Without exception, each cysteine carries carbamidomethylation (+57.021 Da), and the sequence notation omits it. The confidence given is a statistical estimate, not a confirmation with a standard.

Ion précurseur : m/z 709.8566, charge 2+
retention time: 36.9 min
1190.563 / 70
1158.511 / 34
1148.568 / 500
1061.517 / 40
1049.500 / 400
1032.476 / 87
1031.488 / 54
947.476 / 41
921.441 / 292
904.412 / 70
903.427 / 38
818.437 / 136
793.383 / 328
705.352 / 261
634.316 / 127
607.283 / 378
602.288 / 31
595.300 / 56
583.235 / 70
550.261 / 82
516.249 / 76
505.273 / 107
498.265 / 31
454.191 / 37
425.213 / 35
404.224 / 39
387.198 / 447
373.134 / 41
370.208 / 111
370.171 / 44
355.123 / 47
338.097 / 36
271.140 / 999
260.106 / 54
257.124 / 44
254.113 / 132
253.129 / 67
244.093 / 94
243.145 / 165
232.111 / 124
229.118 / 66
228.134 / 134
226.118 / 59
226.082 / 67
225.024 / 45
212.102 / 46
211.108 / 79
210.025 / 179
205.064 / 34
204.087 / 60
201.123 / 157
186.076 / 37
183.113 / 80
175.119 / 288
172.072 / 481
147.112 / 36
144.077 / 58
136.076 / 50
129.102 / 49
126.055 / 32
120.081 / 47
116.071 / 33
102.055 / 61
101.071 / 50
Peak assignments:
immonium Q: 101.071
immonium Y: 136.076
a2: 144.077
b2: 172.072
y1: 175.119
int VQ: 228.134
a3: 243.145
b3-H2O: 253.129
b3-NH3: 254.113
int QQ: 257.124
b3: 271.140
y3-NH3: 370.171
b4: 370.208
y3: 387.198
b5: 498.265
y9-H2O++: 516.249
y4: 550.261
y5: 607.283
y7: 793.383
y8-H2O: 903.427
y8-NH3: 904.412
y8: 921.441
y9-H2O: 1031.488
y9-NH3: 1032.476
y9: 1049.500
y10: 1148.568
Potential peptides:
#1 NGVVQQSVGYPDR | 99%
Molecular formula: C60H95N19O21; Protein: Ig-like domain-containing protein (PLOB_00026981, A0ABN8RY33); Residues: 511-523; Taxon: Porites lobata; Order not fixed by the main ion series: N1-G2, S7-V8, P11-D12

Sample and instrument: The material is from Porites lobata. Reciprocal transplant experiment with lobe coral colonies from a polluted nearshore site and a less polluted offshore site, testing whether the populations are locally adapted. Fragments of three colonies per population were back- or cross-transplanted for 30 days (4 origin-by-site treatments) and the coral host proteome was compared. Recorded for this sample: material: coral fragment; extract: host S9 post-mitochondrial protein fraction, tryptic digest. The sample was digested using trypsin. The instrument was Q Exactive, and the fragmentation method was HCD.